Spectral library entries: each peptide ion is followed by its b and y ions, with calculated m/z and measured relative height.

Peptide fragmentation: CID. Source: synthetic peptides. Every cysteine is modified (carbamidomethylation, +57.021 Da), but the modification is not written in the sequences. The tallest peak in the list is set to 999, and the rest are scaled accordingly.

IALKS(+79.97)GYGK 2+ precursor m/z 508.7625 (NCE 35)
147.11 20 y1
185.13 250 b2
204.13 90 y2
212.61 20 y4^2
298.21 80 b3
360.16 40 y6^2
367.20 40 y3
407.20 50 b7^2
416.70 869 y7^2
424.22 180 y4
426.31 110 b4
435.71 20 b8^2
452.22 999 y8^2
591.22 190 y5
593.31 10 b5
650.33 10 b6
719.31 230 y6
813.39 120 b7
832.40 430 y7
870.41 70 b8
903.43 110 y8

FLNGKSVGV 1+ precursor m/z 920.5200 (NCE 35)
261.16 10 b2
375.20 50 b3
432.22 80 b4
489.30 30 y5
546.32 60 y6
560.32 310 b5
647.35 330 b6
660.37 90 y7
746.42 999 b7
773.45 10 y8
803.44 300 b8

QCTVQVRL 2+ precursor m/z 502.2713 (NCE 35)
288.20 609 y2
289.10 150 b2
358.23 30 y6^2
387.27 460 y3
390.14 20 b3
436.72 270 b7^2
438.24 30 y7^2
489.21 20 b4
515.33 999 y4
614.40 150 y5
617.27 10 b5
715.45 270 y6
716.34 90 b6
872.44 30 b7
875.48 20 y7

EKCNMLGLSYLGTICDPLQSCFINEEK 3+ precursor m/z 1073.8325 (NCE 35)
390.20 38 y6^2
405.20 58 y3
470.22 38 y7^2
473.73 38 b8^2
513.73 38 y8^2
517.24 19 b9^2
519.24 346 y4
532.22 38 b4
577.76 19 y9^2
598.78 58 b10^2
632.33 115 y5
634.30 58 y10^2
655.32 38 b11^2
663.26 38 b5
682.83 480 y11^2
683.83 115 b12^2
734.35 38 b13^2
740.34 211 y12^2
776.34 173 b6
779.39 211 y6
790.89 96 b14^2
820.36 461 y13^2
833.36 58 b7
870.91 96 b15^2
876.90 250 y14^2
927.42 192 y15^2
928.42 672 b16^2
939.42 327 y7
946.45 307 b8
955.93 346 y16^2
976.95 58 b17^2
1012.48 403 y17^2
1026.46 999 y8
1033.48 346 b9
1094.01 115 y18^2
1097.52 77 b19^2
1137.52 519 y19^2
1154.51 461 y9
1194.07 173 y20^2
1196.54 211 b10
1221.05 58 b21^2
1222.58 365 y21^2
1267.60 192 y10
1294.59 365 b22^2
1309.63 346 b11
1344.64 768 y23^2
1351.13 96 b23^2
1364.65 826 y11
1366.65 288 b12
1401.66 96 y24^2
1408.15 192 b24^2
1467.70 154 b13
1472.67 288 b25^2
1479.68 384 y12
1481.68 173 y25^2
1537.19 96 b26^2
1545.72 58 y26^2
1580.78 154 b14
1639.71 442 y13
1740.81 38 b15
1752.79 77 y14
1853.84 38 y15
1855.84 154 b16
1910.86 77 y16